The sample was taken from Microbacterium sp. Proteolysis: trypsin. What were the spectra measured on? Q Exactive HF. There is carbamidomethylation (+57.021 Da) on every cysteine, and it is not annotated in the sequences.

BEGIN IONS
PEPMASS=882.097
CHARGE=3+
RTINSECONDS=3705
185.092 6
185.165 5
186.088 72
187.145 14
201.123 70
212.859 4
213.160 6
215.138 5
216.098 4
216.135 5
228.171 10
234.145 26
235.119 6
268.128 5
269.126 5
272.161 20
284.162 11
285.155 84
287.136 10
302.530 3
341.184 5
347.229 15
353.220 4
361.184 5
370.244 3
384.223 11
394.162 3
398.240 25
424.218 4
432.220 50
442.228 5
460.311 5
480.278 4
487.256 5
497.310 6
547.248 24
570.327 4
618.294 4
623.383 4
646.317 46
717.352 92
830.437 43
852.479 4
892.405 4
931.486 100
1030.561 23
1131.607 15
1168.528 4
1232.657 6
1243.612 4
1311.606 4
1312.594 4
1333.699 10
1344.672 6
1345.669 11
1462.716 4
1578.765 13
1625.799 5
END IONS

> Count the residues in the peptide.
It has 25 residues.

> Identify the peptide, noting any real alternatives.
TVASQMSDAKYETTTVTIAVDAGER
Chance of being right: 99%
Other candidates: -

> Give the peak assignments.
y9 at 931.486 | y7 at 717.352 | b2 at 201.123 | y4 at 432.220 | y6 at 646.317 | y8 at 830.437 | y5 at 547.248 | y10 at 1030.561 | b3 at 272.161 | y11 at 1131.607 | internal TI-CO at 187.145 | y2-NH3 at 287.136 | y13 at 1333.699 | y12 at 1232.657 | internal TI at 215.138 | y3 at 361.184 | b5 at 487.256 | y15 at 1625.799 | b4-H2O at 341.184 | b12 at 1311.606 | internal SQ at 216.098 | b6 at 618.294 | internal YET at 394.162
Another precursor seems to contribute: GQVIVKPGSVTPHTDFEGTAYILSK, charge 3, m/z 882.14; its peaks: b2 at 186.088 | y2 at 234.145 | b3 at 285.155 | y3 at 347.229 | b4 at 398.240 | y4 at 460.311 | b5 at 497.310 | y8 at 852.479 | y12 at 1344.672